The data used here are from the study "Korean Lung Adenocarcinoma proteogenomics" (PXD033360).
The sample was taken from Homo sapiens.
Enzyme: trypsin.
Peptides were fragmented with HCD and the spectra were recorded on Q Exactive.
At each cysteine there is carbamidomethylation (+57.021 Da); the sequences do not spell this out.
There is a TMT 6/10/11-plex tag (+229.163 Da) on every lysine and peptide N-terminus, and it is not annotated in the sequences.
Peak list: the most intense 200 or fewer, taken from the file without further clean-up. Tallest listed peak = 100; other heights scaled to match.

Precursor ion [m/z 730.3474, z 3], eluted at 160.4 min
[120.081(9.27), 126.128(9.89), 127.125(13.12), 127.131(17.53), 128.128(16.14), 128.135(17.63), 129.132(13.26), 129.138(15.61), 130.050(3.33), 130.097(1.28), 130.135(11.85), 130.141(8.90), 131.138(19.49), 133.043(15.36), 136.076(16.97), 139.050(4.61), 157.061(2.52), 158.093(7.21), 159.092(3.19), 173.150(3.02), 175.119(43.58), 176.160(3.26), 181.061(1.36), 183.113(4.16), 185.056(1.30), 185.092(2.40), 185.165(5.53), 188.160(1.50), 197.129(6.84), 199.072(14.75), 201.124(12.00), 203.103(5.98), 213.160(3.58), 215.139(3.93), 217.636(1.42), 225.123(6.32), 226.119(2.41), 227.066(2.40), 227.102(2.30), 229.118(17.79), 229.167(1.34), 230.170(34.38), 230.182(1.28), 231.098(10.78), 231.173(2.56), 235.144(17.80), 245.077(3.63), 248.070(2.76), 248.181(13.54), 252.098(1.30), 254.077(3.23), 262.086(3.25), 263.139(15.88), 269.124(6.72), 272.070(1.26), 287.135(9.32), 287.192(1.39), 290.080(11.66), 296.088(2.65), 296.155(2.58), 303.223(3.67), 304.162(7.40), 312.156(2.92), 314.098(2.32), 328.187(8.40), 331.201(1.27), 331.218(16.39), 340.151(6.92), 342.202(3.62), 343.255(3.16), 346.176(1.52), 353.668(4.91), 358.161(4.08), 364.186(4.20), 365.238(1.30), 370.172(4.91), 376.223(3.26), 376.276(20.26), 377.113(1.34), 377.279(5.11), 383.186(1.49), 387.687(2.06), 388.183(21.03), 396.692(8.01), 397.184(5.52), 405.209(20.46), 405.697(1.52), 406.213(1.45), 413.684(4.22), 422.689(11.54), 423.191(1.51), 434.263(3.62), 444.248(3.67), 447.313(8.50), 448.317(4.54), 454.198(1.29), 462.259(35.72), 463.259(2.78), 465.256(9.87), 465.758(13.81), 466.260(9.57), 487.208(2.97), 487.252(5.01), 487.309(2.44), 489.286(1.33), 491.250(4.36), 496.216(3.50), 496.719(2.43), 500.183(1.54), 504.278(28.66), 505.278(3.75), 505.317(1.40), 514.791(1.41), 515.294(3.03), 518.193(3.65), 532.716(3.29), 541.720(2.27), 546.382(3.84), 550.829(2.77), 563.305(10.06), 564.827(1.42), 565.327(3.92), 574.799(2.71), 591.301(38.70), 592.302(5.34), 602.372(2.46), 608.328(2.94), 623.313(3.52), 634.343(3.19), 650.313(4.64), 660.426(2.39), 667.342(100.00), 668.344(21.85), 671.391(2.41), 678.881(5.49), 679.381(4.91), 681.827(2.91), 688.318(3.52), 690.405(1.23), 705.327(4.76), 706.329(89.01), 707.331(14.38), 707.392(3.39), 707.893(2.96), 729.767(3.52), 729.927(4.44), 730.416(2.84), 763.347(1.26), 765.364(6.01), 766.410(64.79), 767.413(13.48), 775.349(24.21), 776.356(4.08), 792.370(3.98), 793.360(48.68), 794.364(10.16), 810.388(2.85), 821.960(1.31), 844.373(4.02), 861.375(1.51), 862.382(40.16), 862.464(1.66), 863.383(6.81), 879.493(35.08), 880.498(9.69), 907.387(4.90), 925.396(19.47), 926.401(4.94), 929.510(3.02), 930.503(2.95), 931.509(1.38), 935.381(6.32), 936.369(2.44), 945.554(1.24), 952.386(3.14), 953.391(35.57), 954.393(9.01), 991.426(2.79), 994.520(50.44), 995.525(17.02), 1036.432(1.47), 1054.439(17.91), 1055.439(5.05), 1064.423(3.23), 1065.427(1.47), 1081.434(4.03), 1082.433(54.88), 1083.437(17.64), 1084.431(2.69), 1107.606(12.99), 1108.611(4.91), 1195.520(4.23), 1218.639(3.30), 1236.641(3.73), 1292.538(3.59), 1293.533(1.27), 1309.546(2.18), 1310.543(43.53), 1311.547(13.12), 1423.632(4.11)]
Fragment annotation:
y1	175.12
y2	304.16
y3	405.21
y4	504.28
y5	667.34
y6	766.41
y7	879.49
y8	994.52
y9	1107.61
y10	1236.64
b1	331.22
b2	462.26
b3	591.30
b4	706.33
b5	793.36
b6	953.39
b7	1082.43
b8	1195.52
b9	1310.54
b10	1423.63
y1-NH3	158.09
y2-NH3	287.14
y3-NH3	388.18
y4-NH3	487.25
y5-NH3	650.31
y7-NH3	862.46
y10-H2O	1218.64
b2-H2O	444.25
b4-H2O	688.32
b5-H2O	775.35
b6-H2O	935.38
b7-H2O	1064.42
b9-H2O	1292.54
a1	303.22
a2	434.26
a3	563.31
a5	765.36
a6	925.40
a7	1054.44
int VT-H2O	183.11
int LV-CO	185.17
int VT	201.12
int TE-CO	203.10
int LV	213.16
int ED-H2O	227.07
int LD	229.12
int TE	231.10
int VY-CO	235.14
int ED	245.08
int SC	248.07
int CE-CO	262.09
int VY	263.14
int CE-H2O	272.07
int CE	290.08
int DLV	328.19
int ELD-H2O	340.15
int LDL	342.20
int YVT-H2O	346.18
int ELD	358.16
int YVT	364.19
int LVY	376.22
int SCE	377.11
int VYVT	463.26
int DLVY	491.25
int CELD	518.19
Imm-C(cam)	133.04
Imm-Y	136.08
cleaved tag	230.17
tag reporter	126.13
tag reporter	127.13
tag reporter	127.13
tag reporter	128.13
tag reporter	128.14
tag reporter	129.13
tag reporter	129.14
tag reporter	130.14
tag reporter	130.14
tag reporter	131.14
cleaved tag M+1	231.17
y3 M+1	406.21
y4 M+1	505.28
b3 M+1	592.30
y5 M+1	668.34
b4 M+1	707.33
y6 M+1	767.41
b5-H2O M+1	776.36
b5 M+1	794.36
y7 M+1	880.50
a6 M+1	926.40
b6 M+1	954.39
y8 M+1	995.53
a7 M+1	1055.44
b7-H2O M+1	1065.43
b7 M+1	1083.44
b7 M+2	1084.43
y9 M+1	1108.61
b9-H2O M+1	1293.53
b9 M+1	1311.55
Possible sequences:
* TMEDSCELDLVYVTER	99%
PTMs: only the fixed ones
Chemical formula: C89[13C]4H150N21[15N]O34S2
Theoretical neutral mass: 2188.0231 Da
Mass error: -1.2 ppm
Bond coverage: 15 of 15
Organism: Homo sapiens
Another precursor seems to contribute: SRPPFDVVIDGLNVAK, charge 3, m/z 729.10; its peaks: y1 376.28, y2 447.31, y3 546.38, y4 660.43, b6 929.51, y7 945.55